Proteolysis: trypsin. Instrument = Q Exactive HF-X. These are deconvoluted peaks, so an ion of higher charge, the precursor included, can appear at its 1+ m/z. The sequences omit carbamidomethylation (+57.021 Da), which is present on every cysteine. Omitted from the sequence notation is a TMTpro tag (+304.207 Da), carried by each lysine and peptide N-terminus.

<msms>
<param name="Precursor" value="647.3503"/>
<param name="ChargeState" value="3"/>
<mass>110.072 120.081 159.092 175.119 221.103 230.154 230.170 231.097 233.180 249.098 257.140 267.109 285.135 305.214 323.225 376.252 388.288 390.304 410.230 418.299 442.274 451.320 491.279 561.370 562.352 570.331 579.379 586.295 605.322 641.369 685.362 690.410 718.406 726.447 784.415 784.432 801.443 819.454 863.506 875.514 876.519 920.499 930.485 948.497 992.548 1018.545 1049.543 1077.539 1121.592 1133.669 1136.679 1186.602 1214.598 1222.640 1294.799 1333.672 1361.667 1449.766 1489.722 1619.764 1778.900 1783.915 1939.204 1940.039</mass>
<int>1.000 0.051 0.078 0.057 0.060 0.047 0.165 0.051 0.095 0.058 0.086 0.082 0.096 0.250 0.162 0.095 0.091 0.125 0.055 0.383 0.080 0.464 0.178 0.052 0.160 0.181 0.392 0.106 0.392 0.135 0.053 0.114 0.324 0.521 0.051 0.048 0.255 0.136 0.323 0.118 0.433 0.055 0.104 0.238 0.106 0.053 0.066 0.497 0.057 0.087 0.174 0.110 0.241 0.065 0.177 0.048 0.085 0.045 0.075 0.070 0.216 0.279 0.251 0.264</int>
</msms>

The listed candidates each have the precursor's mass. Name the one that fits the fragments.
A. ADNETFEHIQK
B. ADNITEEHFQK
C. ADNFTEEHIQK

(B)

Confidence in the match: secure, 99%
Fragment assignments:
451.320: y1
579.379: y2
726.447: y3
863.506: y4
992.548: y5
1121.592: y6
1222.640: y7
1449.766: y9
376.252: b1
491.279: b2
605.322: b3
718.406: b4
819.454: b5
948.497: b6
1077.539: b7
1214.598: b8
1361.667: b9
1489.722: b10
561.370: y2-H2O
562.352: y2-NH3
801.443: b5-H2O
930.485: b6-H2O
690.410: a4
920.499: a6
1049.543: a7
1186.602: a8
1333.672: a9
1940.039: prec
231.097: internal TE
249.098: internal EH-H2O
257.140: internal HF-CO
267.109: internal EH
285.135: internal HF
110.072: Imm-H
120.081: Imm-F
305.214: whole tag